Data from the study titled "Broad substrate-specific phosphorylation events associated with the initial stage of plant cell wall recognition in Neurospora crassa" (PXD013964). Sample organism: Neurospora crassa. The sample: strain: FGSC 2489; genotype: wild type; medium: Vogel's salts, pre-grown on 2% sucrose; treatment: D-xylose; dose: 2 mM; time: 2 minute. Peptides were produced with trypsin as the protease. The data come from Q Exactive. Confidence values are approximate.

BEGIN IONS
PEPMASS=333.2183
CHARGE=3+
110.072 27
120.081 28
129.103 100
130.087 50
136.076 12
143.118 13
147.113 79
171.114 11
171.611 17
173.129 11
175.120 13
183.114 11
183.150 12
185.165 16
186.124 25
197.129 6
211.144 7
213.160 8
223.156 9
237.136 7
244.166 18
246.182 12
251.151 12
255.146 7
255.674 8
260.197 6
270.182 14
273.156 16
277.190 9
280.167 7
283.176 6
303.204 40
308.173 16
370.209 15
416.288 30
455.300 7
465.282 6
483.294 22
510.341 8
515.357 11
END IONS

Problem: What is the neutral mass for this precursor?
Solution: 996.633 Da, from (m/z − 1.00728) × 3.

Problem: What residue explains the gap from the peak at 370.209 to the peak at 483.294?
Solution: A residue mass of 113.084, that of leucine or isoleucine (L/I), matches the observed gap of 113.085.

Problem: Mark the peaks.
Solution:
129.103  y1-H2O
147.113  y1
130.087  y1-NH3
303.204  y3
416.288  y4
186.124  b2
483.294  b5
273.156  b3
185.165  int. LV-CO
370.209  b4
270.182  int. VIG
143.118  int. IG-CO
183.150  int. PL-CO
246.182  y2
515.357  y5
171.114  int. IG
213.160  int. LV
211.144  int. PL
255.146  b3-H2O
455.300  a5
465.282  b5-H2O

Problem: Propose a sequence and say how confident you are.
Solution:
* KGSPLVIGVK 0.99

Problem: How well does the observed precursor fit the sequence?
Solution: m/z calculated: 333.2183. Resulting error: -0.1 ppm.

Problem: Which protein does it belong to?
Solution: glutamine--fructose-6-phosphate transaminase (isomerizing) (gfa1, Q7S0B7), residues 193 to 202.